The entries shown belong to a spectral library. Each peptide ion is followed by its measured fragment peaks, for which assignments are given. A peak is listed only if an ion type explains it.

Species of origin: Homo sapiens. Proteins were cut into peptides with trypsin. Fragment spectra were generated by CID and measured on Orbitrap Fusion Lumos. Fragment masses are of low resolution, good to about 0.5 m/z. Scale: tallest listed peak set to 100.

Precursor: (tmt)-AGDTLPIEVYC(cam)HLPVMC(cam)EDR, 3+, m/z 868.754
mz[473.3] = 14 "b3"
mz[514.0] = 10 "b8^2"
mz[563.5] = 11 "b9^2"
mz[574.4] = 6 "b4"
mz[579.1] = 10 "y9^2"
mz[645.1] = 6 "b10^2"
mz[658.8] = 6 "y10^2"
mz[687.5] = 37 "b5"
mz[688.4] = 12 "b5 M+1"
mz[710.3] = 5 "y5"
mz[740.7] = 12 "y11^2"
mz[756.5] = 6 "a6"
mz[790.1] = 13 "y12^2"
mz[793.8] = 55 "b12^2"
mz[850.3] = 82 "b13^2"
mz[854.3] = 11 "y13^2"
mz[897.7] = 7 "b7"
mz[906.5] = 100 "y7"
mz[907.5] = 57 "y7 M+1"
mz[948.5] = 10 "b15^2"
mz[959.9] = 8 "y15^2"
mz[1019.6] = 26 "y8"
mz[1020.7] = 13 "y8 M+1"
mz[1026.7] = 21 "b8"
mz[1027.7] = 12 "b8 M+1"
mz[1067.0] = 18 "y17^2"
mz[1125.7] = 15 "b9"
mz[1156.6] = 16 "y9"
mz[1157.6] = 14 "y9 M+1"
mz[1288.7] = 10 "b10"
mz[1289.8] = 8 "b10 M+1"
mz[1316.6] = 9 "y10"
mz[1317.6] = 7 "y10 M+1"
mz[1448.8] = 12 "b11"
Match confidence: 99%

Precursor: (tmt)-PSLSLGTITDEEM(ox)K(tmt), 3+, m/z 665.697
mz[326.7] = 8 "y3^2"
mz[376.3] = 52 "y1"
mz[391.3] = 6 "y4^2"
mz[434.4] = 26 "b7-H2O^2"
mz[443.3] = 15 "b7^2"
mz[448.8] = 16 "y5^2"
mz[490.8] = 100 "b8-H2O^2"
mz[505.4] = 4 "y2-H2O"
mz[523.4] = 72 "y2"
mz[524.4] = 4 "y2 M+1"
mz[527.4] = 15 "b3"
mz[541.4] = 21 "b9-H2O^2"
mz[546.9] = 5 "y7-H2O^2"
mz[550.4] = 53 "b9^2"
mz[555.9] = 12 "y7^2"
mz[598.9] = 14 "b10-H2O^2"
mz[606.4] = 4 "y8^2"
mz[614.5] = 16 "b4"
mz[652.4] = 45 "y3"
mz[672.4] = 8 "b11^2"
mz[735.1] = 5 "y11^2"
mz[737.0] = 22 "b12^2"
mz[763.5] = 7 "y4-H2O"
mz[781.5] = 22 "y4"
mz[784.6] = 13 "b6"
mz[801.5] = 18 "b13-H2O^2"
mz[810.5] = 20 "b13^2"
mz[867.6] = 24 "b7-H2O"
mz[878.5] = 9 "y5-H2O"
mz[885.6] = 36 "b7"
mz[896.5] = 40 "y5"
mz[979.5] = 14 "y6-H2O"
mz[980.7] = 9 "y6-H2O M+1"
mz[997.6] = 54 "y6"
mz[998.7] = 65 "b8"
mz[999.8] = 5 "b8 M+1"
mz[1099.7] = 25 "b9"
mz[1214.8] = 12 "b10"
mz[1343.9] = 7 "b11"
Match confidence: 95%

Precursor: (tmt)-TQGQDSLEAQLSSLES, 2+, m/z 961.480
mz[417.3] = 13 "y4-H2O"
mz[435.3] = 5 "y4"
mz[459.4] = 5 "b2"
mz[504.3] = 7 "y5-H2O"
mz[522.3] = 18 "y5"
mz[635.4] = 30 "y6"
mz[644.4] = 42 "b4"
mz[759.5] = 12 "b5"
mz[763.5] = 30 "y7"
mz[834.7] = 45 "y8"
mz[846.5] = 28 "b6"
mz[847.6] = 6 "b6 M+1"
mz[931.7] = 18 "a7"
mz[941.6] = 18 "b7-H2O"
mz[1088.7] = 91 "b8"
mz[1089.7] = 5 "b8 M+1"
mz[1159.7] = 71 "b9"
mz[1287.8] = 100 "b10"
mz[1400.9] = 95 "b11"
mz[1401.9] = 5 "b11 M+1"
mz[1463.8] = 6 "y14"
mz[1487.9] = 41 "b12"
Match confidence: 99%

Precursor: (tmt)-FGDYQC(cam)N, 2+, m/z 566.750
mz[275.1] = 7 "y2-H2O"
mz[293.1] = 41 "y2"
mz[404.2] = 3 "y3-NH3"
mz[549.3] = 13 "b3"
mz[550.4] = 1 "b3 M+1"
mz[558.0] = 21 "precursor-H2O^2"
mz[584.3] = 4 "y4"
mz[712.4] = 21 "b4"
mz[840.5] = 100 "b5"
mz[983.5] = 5 "b6-NH3"
mz[1000.5] = 55 "b6"
Match confidence: 98%

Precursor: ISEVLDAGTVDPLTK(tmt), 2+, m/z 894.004
mz[376.4] = 11 "y1"
mz[429.3] = 4 "b4"
mz[477.4] = 7 "y2"
mz[542.5] = 6 "b5"
mz[657.3] = 5 "b6"
mz[670.5] = 4 "y4-NH3"
mz[687.5] = 49 "y4"
mz[710.4] = 4 "b7-H2O"
mz[728.5] = 13 "b7"
mz[785.5] = 12 "b8 or y5-NH3"
mz[802.6] = 100 "y5"
mz[803.6] = 65 "y5 M+1"
mz[858.6] = 44 "a9"
mz[868.5] = 8 "b9-H2O"
mz[901.6] = 5 "y6"
mz[967.6] = 29 "b10-H2O"
mz[985.6] = 19 "b10"
mz[1002.7] = 7 "y7"
mz[1059.7] = 26 "y8"
mz[1082.7] = 4 "b11-H2O"
mz[1100.6] = 11 "b11"
mz[1130.8] = 11 "y9"
mz[1228.8] = 6 "y10-NH3"
mz[1245.7] = 8 "y10"
Match confidence: 99%